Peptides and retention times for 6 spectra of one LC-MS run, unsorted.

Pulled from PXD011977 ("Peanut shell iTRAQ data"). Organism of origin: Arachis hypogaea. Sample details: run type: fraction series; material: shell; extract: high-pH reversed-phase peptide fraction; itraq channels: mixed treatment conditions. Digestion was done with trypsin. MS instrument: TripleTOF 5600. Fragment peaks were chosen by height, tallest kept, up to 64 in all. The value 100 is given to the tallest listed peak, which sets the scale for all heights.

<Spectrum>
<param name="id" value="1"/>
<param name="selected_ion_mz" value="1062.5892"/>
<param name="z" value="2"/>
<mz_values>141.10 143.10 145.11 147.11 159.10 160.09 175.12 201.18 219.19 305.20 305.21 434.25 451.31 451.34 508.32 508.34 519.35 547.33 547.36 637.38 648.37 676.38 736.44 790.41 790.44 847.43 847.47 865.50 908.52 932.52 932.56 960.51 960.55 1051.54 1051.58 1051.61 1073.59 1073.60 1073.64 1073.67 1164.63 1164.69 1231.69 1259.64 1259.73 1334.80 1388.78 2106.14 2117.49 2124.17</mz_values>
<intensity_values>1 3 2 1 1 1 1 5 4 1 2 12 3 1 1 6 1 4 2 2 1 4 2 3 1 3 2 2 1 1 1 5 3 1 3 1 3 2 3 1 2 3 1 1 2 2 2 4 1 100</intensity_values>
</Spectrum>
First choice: [iTRAQ8plex]-EIENGILWEVEGK[iTRAQ8plex] - 0.99
Marked peaks: 451.31 = y1 +K[iTRAQ8plex], 508.34 = y2 +G, 637.38 = y3 +E, 736.44 = y4 +V, 865.50 = y5 +E, 1051.58 = y6 +W, 1164.63 = y7 +L, 434.25 = b1 +[iTRAQ8plex]-E, 547.33 = b2 +I, 676.38 = b3 +E, 790.41 = b4 +N, 847.43 = b5 +G, 960.51 = b6 +I, 1073.60 = b7 +L, 847.47 = y5-H2O, 1259.73 = y8-H2O, 519.35 = a2, 648.37 = a3, 2124.17 = precursor
RT (min): 38.3

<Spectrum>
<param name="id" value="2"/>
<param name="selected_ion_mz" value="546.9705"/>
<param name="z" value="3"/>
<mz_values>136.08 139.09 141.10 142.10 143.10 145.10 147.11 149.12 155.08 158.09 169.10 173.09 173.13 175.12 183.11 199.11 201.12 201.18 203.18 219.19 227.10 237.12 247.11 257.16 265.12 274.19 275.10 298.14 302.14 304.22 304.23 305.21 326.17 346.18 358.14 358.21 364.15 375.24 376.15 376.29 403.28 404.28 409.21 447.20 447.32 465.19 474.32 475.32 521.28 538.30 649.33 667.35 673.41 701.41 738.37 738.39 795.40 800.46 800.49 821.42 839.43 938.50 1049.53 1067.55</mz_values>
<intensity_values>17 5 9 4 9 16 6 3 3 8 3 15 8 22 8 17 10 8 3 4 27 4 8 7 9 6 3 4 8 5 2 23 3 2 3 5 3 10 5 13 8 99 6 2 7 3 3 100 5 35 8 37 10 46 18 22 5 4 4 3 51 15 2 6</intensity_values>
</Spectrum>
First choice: [iTRAQ8plex]-VAPEVTAEYTVR - 0.99
Marked peaks: 175.12 = y1 +R, 274.19 = y2 +V, 375.24 = y3 +T, 538.30 = y4 +Y, 667.35 = y5 +E, 738.37 = y6 +A, 839.43 = y7 +T, 938.50 = y8 +V, 1067.55 = y9 +E, 404.28 = b1 +[iTRAQ8plex]-V, 475.32 = b2 +A, 701.41 = b4 +PE, 800.49 = b5 +V, 158.09 = y1-NH3, 257.16 = y2-NH3, 358.21 = y3-NH3, 521.28 = y4-NH3, 649.33 = y5-H2O, 821.42 = y7-H2O, 1049.53 = y9-H2O, 376.29 = a1, 447.32 = a2, 145.10 = TA-CO internal, 155.08 = TA-H2O internal, 169.10 = AP internal, 173.09 = TA internal, 173.13 = VT-CO internal, 183.11 = VT-H2O internal, 199.11 = PE-CO internal, 201.12 = VT internal, 227.10 = PE internal, 237.12 = YT-CO internal, 247.11 = YT-H2O internal, 265.12 = YT internal, 298.14 = APE internal, 302.14 = TAE internal, 326.17 = PEV internal, 364.15 = AEY internal, 136.08 = Y immonium, 305.21 = whole tag
RT (min): 16.7

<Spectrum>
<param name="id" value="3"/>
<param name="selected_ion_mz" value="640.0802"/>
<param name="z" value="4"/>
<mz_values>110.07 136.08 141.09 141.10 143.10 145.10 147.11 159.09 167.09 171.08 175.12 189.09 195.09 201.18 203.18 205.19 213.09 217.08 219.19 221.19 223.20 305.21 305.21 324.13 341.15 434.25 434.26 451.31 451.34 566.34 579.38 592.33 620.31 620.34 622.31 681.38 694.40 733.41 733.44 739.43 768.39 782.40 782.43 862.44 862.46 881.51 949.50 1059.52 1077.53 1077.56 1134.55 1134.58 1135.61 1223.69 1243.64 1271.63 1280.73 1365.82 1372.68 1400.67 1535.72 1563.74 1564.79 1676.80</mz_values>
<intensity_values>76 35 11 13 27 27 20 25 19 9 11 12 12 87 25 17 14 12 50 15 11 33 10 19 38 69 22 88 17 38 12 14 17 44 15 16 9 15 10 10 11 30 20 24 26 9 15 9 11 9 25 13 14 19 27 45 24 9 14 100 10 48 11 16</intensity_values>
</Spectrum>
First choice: [iTRAQ8plex]-EWLESQGHEYIVTDDK[iTRAQ8plex] - 0.99
Marked peaks: 451.31 = y1 +K[iTRAQ8plex], 566.34 = y2 +D, 681.38 = y3 +D, 782.43 = y4 +T, 881.51 = y5 +V, 434.25 = b1 +[iTRAQ8plex]-E, 620.34 = b2 +W, 733.41 = b3 +L, 862.46 = b4 +E, 949.50 = b5 +S, 1077.56 = b6 +Q, 1134.58 = b7 +G, 1271.63 = b8 +H, 1400.67 = b9 +E, 1563.74 = b10 +Y, 1676.80 = b11 +I, 592.33 = a2, 1243.64 = a8, 1372.68 = a9, 167.09 = GH-CO internal, 189.09 = ES-CO internal, 195.09 = GH internal, 217.08 = ES internal, 324.13 = GHE internal, 110.07 = H immonium, 136.08 = Y immonium, 159.09 = W immonium
RT (min): 22.1

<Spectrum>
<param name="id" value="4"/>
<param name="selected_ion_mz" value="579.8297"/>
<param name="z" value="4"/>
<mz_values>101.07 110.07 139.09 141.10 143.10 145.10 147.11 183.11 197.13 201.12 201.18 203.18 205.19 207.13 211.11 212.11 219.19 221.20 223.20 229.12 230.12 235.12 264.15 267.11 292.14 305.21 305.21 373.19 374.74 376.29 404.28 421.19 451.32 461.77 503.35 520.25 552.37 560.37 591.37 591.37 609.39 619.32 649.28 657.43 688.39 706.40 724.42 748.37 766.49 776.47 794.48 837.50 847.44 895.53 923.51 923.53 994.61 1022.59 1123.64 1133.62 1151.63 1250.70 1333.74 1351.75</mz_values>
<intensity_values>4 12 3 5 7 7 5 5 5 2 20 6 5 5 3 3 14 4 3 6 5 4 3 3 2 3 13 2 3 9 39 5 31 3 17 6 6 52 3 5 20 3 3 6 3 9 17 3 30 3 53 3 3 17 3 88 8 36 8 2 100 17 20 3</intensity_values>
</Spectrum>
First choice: [iTRAQ8plex]-VVGPHEVEVTQLDGTK[iTRAQ8plex] - 0.99
Marked peaks: 451.32 = y1 +K[iTRAQ8plex], 552.37 = y2 +T, 609.39 = y3 +G, 724.42 = y4 +D, 837.50 = y5 +L, 404.28 = b1 +[iTRAQ8plex]-V, 503.35 = b2 +V, 560.37 = b3 +G, 657.43 = b4 +P, 794.48 = b5 +H, 923.53 = b6 +E, 1022.59 = b7 +V, 1151.63 = b8 +E, 1250.70 = b9 +V, 1351.75 = b10 +T, 591.37 = y3-H2O, 706.40 = y4-H2O, 688.39 = y10-H2O++, 776.47 = b5-H2O, 1133.62 = b8-H2O, 1333.74 = b10-H2O, 376.29 = a1, 766.49 = a5, 895.53 = a6, 994.61 = a7, 1123.64 = a8, 183.11 = VT-H2O internal, 201.12 = VT internal, 207.13 = PH-CO internal, 211.11 = EV-H2O internal, 212.11 = TQ-H2O internal, 229.12 = EV internal, 230.12 = TQ internal, 235.12 = PH internal, 292.14 = GPH internal, 101.07 = Q immonium, 110.07 = H immonium, 305.21 = whole tag
RT (min): 15.9

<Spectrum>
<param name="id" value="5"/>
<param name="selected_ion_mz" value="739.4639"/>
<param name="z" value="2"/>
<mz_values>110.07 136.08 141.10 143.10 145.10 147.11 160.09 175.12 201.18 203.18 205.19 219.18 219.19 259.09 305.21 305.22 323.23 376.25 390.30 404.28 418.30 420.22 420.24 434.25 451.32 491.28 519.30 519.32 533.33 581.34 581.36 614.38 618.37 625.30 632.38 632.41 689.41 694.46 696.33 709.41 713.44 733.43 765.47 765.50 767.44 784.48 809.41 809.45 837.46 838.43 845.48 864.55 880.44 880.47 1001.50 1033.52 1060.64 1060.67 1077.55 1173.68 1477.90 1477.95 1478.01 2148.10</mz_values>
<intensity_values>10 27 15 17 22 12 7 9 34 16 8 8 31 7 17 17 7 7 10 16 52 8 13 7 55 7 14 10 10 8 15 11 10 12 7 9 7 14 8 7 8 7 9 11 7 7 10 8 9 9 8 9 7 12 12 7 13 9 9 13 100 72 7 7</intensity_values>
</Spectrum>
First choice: [iTRAQ8plex]-IYLAVYK[iTRAQ8plex] - 0.99
Marked peaks: 451.32 = y1 +K[iTRAQ8plex], 614.38 = y2 +Y, 713.44 = y3 +V, 784.48 = y4 +A, 1060.64 = y6 +YL, 418.30 = b1 +[iTRAQ8plex]-I, 581.36 = b2 +Y, 694.46 = b3 +L, 864.55 = b5 +AV, 390.30 = a1, 136.08 = Y immonium
RT (min): 26.6

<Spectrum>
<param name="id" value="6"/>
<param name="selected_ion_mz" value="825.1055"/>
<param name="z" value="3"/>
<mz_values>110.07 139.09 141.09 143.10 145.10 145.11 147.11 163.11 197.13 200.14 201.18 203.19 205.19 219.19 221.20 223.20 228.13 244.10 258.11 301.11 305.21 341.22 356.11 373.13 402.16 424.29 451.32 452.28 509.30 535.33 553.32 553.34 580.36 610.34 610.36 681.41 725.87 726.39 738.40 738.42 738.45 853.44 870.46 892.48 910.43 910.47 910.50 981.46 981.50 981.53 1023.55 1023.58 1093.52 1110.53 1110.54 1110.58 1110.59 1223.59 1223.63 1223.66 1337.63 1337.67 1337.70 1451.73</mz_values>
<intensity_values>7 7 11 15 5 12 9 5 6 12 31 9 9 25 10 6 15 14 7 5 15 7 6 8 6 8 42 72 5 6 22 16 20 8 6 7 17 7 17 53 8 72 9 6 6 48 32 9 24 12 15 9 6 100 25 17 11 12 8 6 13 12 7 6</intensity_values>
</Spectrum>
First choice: [iTRAQ8plex]-FTGQDQEINLLGDGTEK[iTRAQ8plex] - 0.99
Marked peaks: 451.32 = y1 +K[iTRAQ8plex], 580.36 = y2 +E, 681.41 = y3 +T, 738.42 = y4 +G, 910.47 = y6 +GD, 1023.55 = y7 +L, 452.28 = b1 +[iTRAQ8plex]-F, 553.32 = b2 +T, 610.34 = b3 +G, 738.40 = b4 +Q, 853.44 = b5 +D, 981.50 = b6 +Q, 1110.53 = b7 +E, 1223.63 = b8 +I, 1337.67 = b9 +N, 892.48 = y6-H2O, 535.33 = b2-H2O, 1093.52 = b7-NH3, 424.29 = a1, 200.14 = IN-CO internal, 228.13 = IN internal, 301.11 = GQD internal, 341.22 = INL internal, 373.13 = DQE internal, 402.16 = TGQD internal, 305.21 = whole tag
RT (min): 27.8